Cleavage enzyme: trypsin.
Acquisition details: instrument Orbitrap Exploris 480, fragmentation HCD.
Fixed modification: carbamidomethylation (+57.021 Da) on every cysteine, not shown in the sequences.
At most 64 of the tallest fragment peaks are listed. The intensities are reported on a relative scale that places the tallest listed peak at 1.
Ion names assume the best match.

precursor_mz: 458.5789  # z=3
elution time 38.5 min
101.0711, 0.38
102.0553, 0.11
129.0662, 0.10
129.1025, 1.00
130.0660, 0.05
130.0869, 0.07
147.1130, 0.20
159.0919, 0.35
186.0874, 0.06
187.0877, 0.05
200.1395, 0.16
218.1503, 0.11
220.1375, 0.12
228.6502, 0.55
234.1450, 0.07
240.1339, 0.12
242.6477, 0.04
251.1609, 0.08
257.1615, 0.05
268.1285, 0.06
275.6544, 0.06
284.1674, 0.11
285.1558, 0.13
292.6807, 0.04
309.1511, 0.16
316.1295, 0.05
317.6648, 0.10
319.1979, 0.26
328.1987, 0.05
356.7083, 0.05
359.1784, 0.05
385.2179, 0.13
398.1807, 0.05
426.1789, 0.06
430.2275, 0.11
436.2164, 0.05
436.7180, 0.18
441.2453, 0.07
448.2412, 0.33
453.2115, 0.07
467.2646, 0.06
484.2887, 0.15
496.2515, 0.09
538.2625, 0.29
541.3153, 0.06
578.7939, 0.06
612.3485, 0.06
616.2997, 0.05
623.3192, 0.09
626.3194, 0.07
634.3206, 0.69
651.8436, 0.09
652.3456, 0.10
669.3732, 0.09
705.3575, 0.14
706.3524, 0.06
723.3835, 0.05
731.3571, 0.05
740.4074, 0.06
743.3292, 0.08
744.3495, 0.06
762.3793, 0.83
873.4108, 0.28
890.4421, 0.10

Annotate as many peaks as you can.
101.0711 -> immonium Q, 102.0553 -> immonium E, 129.0662 -> internal-GA, 129.1025 -> y1-H2O, 130.0869 -> y1-NH3, 147.1130 -> y1, 159.0919 -> immonium W, 186.0874 -> internal-QG, 200.1395 -> b2, 218.1503 -> y2, 242.6477 -> b5^2+, 257.1615 -> internal-KQ, 285.1558 -> internal-QGV, 309.1511 -> y5-NH3^2+, 316.1295 -> internal-WE, 317.6648 -> y5^2+, 319.1979 -> y3, 328.1987 -> b3, 385.2179 -> b4, 430.2275 -> y4-H2O, 436.7180 -> y8-H2O^2+, 448.2412 -> y4, 467.2646 -> b5-NH3, 484.2887 -> b5, 578.7939 -> b11^2+, 612.3485 -> b6, 634.3206 -> y5, 651.8436 -> y12^2+, 652.3456 -> b7-NH3, 669.3732 -> b7, 705.3575 -> y6, 723.3835 -> b8-NH3, 740.4074 -> b8, 762.3793 -> y7, 873.4108 -> y8-NH3, 890.4421 -> y8

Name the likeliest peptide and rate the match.
  AKQGVQGAWETAK [0.99]